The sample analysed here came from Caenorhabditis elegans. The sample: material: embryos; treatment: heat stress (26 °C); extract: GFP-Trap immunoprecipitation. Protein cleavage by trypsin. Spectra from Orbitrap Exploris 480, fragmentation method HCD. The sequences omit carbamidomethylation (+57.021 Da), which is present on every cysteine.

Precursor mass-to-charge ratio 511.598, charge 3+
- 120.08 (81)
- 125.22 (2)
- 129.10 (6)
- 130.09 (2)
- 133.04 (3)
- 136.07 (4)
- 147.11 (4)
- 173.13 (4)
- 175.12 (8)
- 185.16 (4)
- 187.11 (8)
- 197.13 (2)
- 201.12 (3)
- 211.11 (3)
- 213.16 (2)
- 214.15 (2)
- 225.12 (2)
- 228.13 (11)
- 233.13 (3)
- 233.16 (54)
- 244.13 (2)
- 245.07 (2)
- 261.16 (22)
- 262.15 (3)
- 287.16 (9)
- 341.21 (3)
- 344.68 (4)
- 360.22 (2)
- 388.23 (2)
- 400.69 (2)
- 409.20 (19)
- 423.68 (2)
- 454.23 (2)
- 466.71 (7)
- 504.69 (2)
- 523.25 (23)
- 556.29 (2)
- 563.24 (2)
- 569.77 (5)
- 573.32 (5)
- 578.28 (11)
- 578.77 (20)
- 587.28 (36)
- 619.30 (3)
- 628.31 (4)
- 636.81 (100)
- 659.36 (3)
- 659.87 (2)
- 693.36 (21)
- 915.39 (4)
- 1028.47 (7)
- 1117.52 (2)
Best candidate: FLVQLDEDNQRR
Probability: 99%
Could also be: -
PTMs: none; Chemical formula: C65H105N21O22; Protein: Luc7-like protein 3 (luc-7l3, Q8ITY5); Order not shown by the fragments: N9-R11
Assigned peaks:
* 636.81 = y10++
* 120.08 = imm F
* 233.16 = a2
* 587.28 = y9++
* 523.25 = y8++
* 261.16 = b2
* 693.36 = y11++
* 578.77 = y9-NH3++
* 409.20 = y6++
* 228.13 = internal VQ
* 578.28 = y9-H2O++
* 287.16 = y4++
* 175.12 = y1
* 466.71 = y7++
* 1028.47 = y8-NH3
* 573.32 = y4
* 344.68 = y5++
* 185.16 = internal LV-CO
* 628.31 = y10-NH3++
* 341.21 = internal LVQ
* 245.07 = internal DE
* 556.29 = y4-NH3
* 360.22 = b3
* 213.16 = internal LV